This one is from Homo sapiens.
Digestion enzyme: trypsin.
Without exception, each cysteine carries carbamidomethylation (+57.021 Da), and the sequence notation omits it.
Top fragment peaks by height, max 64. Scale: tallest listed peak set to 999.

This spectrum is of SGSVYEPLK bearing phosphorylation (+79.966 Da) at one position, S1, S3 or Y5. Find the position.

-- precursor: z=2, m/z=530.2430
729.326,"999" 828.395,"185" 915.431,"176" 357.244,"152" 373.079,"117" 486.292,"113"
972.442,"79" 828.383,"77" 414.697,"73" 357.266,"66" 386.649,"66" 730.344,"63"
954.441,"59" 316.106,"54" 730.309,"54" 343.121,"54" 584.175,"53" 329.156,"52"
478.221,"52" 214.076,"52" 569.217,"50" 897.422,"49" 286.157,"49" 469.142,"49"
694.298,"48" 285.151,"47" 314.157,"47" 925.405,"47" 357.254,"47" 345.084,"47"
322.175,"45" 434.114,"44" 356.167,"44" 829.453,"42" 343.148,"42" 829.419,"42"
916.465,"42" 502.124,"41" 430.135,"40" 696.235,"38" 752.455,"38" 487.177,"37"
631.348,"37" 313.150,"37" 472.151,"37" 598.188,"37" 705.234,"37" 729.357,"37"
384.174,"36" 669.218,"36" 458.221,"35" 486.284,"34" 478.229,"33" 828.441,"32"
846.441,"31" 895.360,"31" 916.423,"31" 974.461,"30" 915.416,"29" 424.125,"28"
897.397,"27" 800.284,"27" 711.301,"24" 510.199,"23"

Y5 carries the modification: SGSVY[Phospho]EPLK. The evidence from y6 2+ at 414.697, y5 at 729.326 and y6 at 828.395 fits Y5 and not S3. Localization to Y5 is in line with y5 at 729.326, y6 at 828.395 and y8 at 972.442; localization to S1 is not.

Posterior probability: 99%
Peak annotations:
mz,ion
313.150,b4-H2O
345.084,int(Y[Phospho]E-CO)
357.254,y3
373.079,int(Y[Phospho]E)
414.697,y6 2+
430.135,int(SVY[Phospho])
458.221,y7 2+
472.151,int(VY[Phospho]E)
478.221,y8-NH3 2+
486.292,y4
711.301,y5-H2O
729.326,y5
800.284,b7
828.395,y6
895.360,b8-H2O
897.422,y7-H2O
915.416,y7
916.423,y7 13C
954.441,y8-H2O
972.442,y8